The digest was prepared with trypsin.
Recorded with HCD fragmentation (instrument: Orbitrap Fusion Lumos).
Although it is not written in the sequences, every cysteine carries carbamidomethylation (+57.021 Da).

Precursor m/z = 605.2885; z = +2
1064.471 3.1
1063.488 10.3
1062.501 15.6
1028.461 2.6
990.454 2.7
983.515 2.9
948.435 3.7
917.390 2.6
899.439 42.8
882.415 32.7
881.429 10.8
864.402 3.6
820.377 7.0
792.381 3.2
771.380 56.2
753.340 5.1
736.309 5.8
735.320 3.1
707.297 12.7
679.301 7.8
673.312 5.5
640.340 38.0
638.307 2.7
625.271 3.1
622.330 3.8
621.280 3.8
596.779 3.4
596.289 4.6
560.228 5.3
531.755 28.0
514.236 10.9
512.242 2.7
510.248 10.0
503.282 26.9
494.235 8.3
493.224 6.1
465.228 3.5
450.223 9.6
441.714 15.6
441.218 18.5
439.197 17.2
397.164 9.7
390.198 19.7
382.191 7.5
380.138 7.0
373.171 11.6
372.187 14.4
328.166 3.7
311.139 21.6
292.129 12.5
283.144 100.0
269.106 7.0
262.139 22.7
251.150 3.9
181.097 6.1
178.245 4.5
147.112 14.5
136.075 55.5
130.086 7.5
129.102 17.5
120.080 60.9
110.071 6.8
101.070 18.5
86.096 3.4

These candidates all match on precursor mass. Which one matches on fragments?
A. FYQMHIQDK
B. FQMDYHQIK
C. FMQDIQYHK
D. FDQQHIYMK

Candidate A, FYQMHIQDK.

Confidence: 99%
Fragment ions:
283.144 → a2
120.080 → imm. F
771.380 → y6
136.075 → imm. Y
899.439 → y7
640.340 → y5
882.415 → y7-NH3
531.755 → y8 2+
503.282 → y4
262.139 → y2
311.139 → b2
390.198 → y3
101.070 → imm. Q
441.218 → y7-H2O 2+
129.102 → y1-H2O
439.197 → b3
1062.501 → y8
441.714 → y7-NH3 2+
147.112 → y1
372.187 → y3-H2O
707.297 → b5
292.129 → internal-YQ
373.171 → y3-NH3
881.429 → y7-H2O
510.248 → internal-QMHI
397.164 → internal-QMH
450.223 → y7 2+
494.235 → internal-HIQD
679.301 → a5
382.191 → internal-MHI
130.086 → y1-NH3
820.377 → b6
269.106 → internal-MH
110.071 → imm. H
560.228 → internal-YQMH
596.289 → parent-H2O 2+
251.150 → internal-HI
622.330 → y5-H2O
948.435 → b7
596.779 → parent-NH3 2+
86.096 → imm. L/I
792.381 → a6